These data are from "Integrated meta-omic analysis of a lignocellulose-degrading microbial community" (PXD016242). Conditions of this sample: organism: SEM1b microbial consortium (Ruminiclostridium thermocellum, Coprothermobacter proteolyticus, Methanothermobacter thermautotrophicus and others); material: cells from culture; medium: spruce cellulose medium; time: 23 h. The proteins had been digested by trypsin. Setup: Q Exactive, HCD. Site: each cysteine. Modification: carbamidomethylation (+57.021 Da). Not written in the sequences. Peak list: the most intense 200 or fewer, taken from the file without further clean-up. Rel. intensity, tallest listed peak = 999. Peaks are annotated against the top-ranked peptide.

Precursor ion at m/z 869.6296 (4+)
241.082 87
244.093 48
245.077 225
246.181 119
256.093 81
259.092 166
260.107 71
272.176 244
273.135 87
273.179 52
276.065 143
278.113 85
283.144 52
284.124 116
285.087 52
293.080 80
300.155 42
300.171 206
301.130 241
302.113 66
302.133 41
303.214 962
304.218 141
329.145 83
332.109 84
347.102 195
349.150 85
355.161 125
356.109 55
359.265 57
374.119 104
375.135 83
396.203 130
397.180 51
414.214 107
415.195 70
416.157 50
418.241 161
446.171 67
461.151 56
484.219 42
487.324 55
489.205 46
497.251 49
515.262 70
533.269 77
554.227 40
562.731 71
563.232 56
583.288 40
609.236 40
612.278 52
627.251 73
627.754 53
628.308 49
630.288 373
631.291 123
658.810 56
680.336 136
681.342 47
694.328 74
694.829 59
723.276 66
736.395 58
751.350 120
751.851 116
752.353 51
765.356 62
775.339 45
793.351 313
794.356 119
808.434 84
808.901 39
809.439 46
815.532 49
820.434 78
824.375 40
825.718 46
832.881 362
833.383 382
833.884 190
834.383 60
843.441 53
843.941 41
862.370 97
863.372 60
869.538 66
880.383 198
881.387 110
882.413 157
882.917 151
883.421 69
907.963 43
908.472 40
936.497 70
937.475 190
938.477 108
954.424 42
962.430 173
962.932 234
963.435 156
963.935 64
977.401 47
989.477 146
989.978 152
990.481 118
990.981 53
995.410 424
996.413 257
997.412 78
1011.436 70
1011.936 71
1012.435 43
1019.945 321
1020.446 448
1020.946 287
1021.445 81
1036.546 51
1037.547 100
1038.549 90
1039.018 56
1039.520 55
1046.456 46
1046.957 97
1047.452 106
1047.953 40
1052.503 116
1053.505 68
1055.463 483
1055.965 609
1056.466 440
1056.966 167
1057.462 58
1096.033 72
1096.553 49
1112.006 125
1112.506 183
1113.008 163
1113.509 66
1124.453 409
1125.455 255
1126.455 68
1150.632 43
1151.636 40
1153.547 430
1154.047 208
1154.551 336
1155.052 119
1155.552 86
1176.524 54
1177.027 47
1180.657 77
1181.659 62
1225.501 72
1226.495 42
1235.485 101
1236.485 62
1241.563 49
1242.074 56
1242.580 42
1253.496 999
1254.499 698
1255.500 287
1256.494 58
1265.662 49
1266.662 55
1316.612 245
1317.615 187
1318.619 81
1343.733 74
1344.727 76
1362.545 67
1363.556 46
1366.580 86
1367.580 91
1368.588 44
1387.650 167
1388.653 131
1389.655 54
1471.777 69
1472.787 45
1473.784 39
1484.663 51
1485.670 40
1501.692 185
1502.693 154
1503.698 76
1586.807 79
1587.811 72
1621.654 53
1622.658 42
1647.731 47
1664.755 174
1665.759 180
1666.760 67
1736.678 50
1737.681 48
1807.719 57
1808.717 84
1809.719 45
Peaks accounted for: 241.082 (internal EE-H2O), 245.077 (internal DE), 259.092 (internal EE), 260.107 (internal CV), 273.135 (a2), 276.065 (internal DC), 278.113 (internal YN), 300.155 (internal IAD), 301.130 (b2), 302.133 (b2 13C), 303.214 (y2), 304.218 (y2 13C), 332.109 (internal SDE), 347.102 (internal ADC), 349.150 (internal YNA), 356.109 (internal DEE-H2O), 374.119 (internal DEE), 375.135 (internal DCV), 396.203 (b3-H2O), 397.180 (b6++), 414.214 (b3), 418.241 (y3), 446.171 (internal ADCV), 461.151 (internal SDEE), 489.205 (b8-H2O++), 497.251 (b4-H2O), 515.262 (b4), 533.269 (y4), 562.731 (b9++), 563.232 (b9++ 13C), 612.278 (b5-H2O), 627.251 (b10++), 627.754 (b10++ 13C), 630.288 (b5), 631.291 (b5 13C), 658.810 (y10++), 680.336 (y5), 681.342 (y5 13C), 694.328 (y11++), 694.829 (y11++ 13C), 751.350 (y12++), 751.851 (y12++ 13C), 752.353 (y12++ 13C2), 765.356 (a6), 775.339 (b6-H2O), 793.351 (b6), 794.356 (b6 13C), 808.434 (y6), 809.439 (y6 13C), 824.375 (y13-NH3++), 832.881 (y13++), 833.383 (y13++ 13C), 833.884 (y13++ 13C2), 834.383 (y13++ 13C3), 862.370 (b7-H2O), 863.372 (b7-H2O 13C), 880.383 (b7), 881.387 (b7 13C), 882.413 (y14++), 882.917 (y14++ 13C), 883.421 (y14++ 13C2), 937.475 (y7), 938.477 (y7 13C), 962.430 (y15++), 962.932 (y15++ 13C), 963.435 (y15++ 13C2), 963.935 (y15++ 13C3), 977.401 (b8-H2O), 995.410 (b8), 996.413 (b8 13C), 997.412 (b8 13C2), 1011.436 (y16-NH3++), 1011.936 (y16-NH3++ 13C), 1012.435 (y16-NH3++ 13C2), 1019.945 (y16++), 1020.446 (y16++ 13C), 1020.946 (y16++ 13C2), 1021.445 (y16++ 13C3), 1046.456 (y17-H2O++), 1046.957 (y17-NH3++), 1047.452 (y17-NH3++ 13C), 1047.953 (y17-NH3++ 13C2), 1052.503 (y8), 1053.505 (y8 13C), 1055.463 (y17++), 1055.965 (y17++ 13C), 1056.466 (y17++ 13C2), 1056.966 (y17++ 13C3), 1112.006 (y18++), 1112.506 (y18++ 13C), 1113.008 (y18++ 13C2), 1113.509 (y18++ 13C3), 1124.453 (b9), 1125.455 (b9 13C), 1126.455 (b9 13C2), 1153.547 (y9), 1154.551 (y9 13C), 1155.552 (y9 13C2), 1176.524 (y19++), 1177.027 (y19++ 13C), 1225.501 (a10), 1226.495 (a10 13C), 1235.485 (b10-H2O), 1236.485 (b10-H2O 13C), 1253.496 (b10), 1254.499 (b10 13C), 1255.500 (b10 13C2), 1256.494 (b10 13C3), 1316.612 (y10), 1317.615 (y10 13C), 1318.619 (y10 13C2), 1366.580 (b11), 1367.580 (b11 13C), 1368.588 (b11 13C2), 1387.650 (y11), 1388.653 (y11 13C), 1389.655 (y11 13C2), 1484.663 (y12-NH3), 1485.670 (y12-NH3 13C), 1501.692 (y12), 1502.693 (y12 13C), 1503.698 (y12 13C2), 1647.731 (y13-NH3), 1664.755 (y13), 1665.759 (y13 13C), 1666.760 (y13 13C2)
Plausible peptides: {"HYLTDYSDEEIADCVYNAYTDEKFDDKR": "near certain, 99%"}
Calculated monoisotopic mass: 3474.4834 Da
Backbone bonds with an ion: 25 of 27
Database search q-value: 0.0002